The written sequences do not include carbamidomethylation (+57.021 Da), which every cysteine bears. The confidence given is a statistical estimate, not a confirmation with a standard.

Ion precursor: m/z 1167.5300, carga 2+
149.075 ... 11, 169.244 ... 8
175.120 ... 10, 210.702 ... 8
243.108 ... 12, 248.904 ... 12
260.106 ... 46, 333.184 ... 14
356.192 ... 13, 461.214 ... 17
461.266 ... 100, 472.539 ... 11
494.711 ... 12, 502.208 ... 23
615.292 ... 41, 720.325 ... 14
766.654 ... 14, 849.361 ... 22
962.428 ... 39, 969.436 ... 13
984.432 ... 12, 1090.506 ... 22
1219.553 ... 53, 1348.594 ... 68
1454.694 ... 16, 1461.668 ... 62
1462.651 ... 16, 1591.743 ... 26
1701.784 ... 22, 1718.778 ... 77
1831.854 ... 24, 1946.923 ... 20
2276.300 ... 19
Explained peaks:
y1 +R	175.12
y3 +SA	333.18
y6 +EEE	720.33
y7 +E	849.36
y8 +L	962.43
y9 +Q	1090.51
y10 +E	1219.55
y11 +E	1348.59
y12 +L	1461.67
y14 +QE	1718.78
y15 +I	1831.85
b2 +MQ	260.11
b4 +QN	502.21
b5 +I	615.29
int. QN	243.11
int. QNI	356.19
Best candidate: MQQNIQELEEQLEEEESAR as its M+1 isotope [high, 90%]
Chemical formula: C94H153N27O40S
Calculated mass: 2332.0489 Da
Bonds covered: 12 of 18
From protein: Myosin-9 (MYH9, P35579)
Residues: 941-959
Precursor neutral mass: 2333.045 Da (M+1 peak)
Residues the ladder does not order: M1-Q2, Q3-N4, Q6-E7, S17-A18

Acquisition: The sample was obtained from Homo sapiens. Sample details: strain: U2OS; material: whole cell lysate; method: SILAC (light vs heavy arginine), Q Exactive Top10 DDA. Enzyme: trypsin. Fragmentation method: HCD.